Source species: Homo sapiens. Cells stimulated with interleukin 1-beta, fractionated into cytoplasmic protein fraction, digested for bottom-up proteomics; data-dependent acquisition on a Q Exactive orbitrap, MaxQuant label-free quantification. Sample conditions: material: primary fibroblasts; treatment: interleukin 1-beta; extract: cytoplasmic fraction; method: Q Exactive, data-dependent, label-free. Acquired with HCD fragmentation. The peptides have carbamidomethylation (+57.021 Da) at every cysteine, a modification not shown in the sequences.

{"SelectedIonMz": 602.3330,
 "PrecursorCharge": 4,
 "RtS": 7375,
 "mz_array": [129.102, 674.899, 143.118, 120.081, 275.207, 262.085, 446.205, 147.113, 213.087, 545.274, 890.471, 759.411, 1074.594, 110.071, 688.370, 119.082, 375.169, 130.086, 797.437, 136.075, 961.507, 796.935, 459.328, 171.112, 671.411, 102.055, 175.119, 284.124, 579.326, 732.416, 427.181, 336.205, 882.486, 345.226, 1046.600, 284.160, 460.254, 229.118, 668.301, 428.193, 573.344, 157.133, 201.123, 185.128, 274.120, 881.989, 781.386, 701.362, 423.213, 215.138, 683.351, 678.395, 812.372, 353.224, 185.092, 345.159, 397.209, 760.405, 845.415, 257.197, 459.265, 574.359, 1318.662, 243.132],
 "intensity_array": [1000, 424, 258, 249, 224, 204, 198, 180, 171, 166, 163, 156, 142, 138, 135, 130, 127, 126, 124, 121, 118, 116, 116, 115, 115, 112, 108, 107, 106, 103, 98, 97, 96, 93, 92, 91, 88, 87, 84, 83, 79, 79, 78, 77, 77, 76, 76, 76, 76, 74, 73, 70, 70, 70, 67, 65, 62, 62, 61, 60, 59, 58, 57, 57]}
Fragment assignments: 147.113 y1 +K | 275.207 y2 +K | 459.328 y4 +AI | 574.359 y5 +D | 671.411 y6 +P | 336.205 y6++ | 674.899 y12++ | 732.416 y13++ +D | 796.935 y14++ +E | 881.989 y16++ +GI | 262.085 b2 +TC | 375.169 b3 +I | 446.205 b4 +A | 545.274 b5 +V | 701.362 b7 +VG | 129.102 y1-H2O | 130.086 y1-NH3 | 257.197 y2-H2O | 882.486 y8-NH3 | 428.193 b4-H2O | 683.351 b7-H2O | 284.124 internal PDA | 345.159 internal CIA | 397.209 internal PDAI | 579.326 internal PVRPE | 678.395 internal PVRPEV | 102.055 immonium E | 797.437 y14++ isotope
Interpretation: TCIAVVGIEDPVRPEVPDAIKK
Confidence: almost certain
PTMs: only the fixed ones; Calculated mass: 2405.2988 Da; Precursor mass error: +1.7 ppm; Intensity explained: 54%; Bonds covered: 14 of 21; Neutral mass: 2405.303 Da; Order taken from the database: T1-C2, P11-V16, A19-I20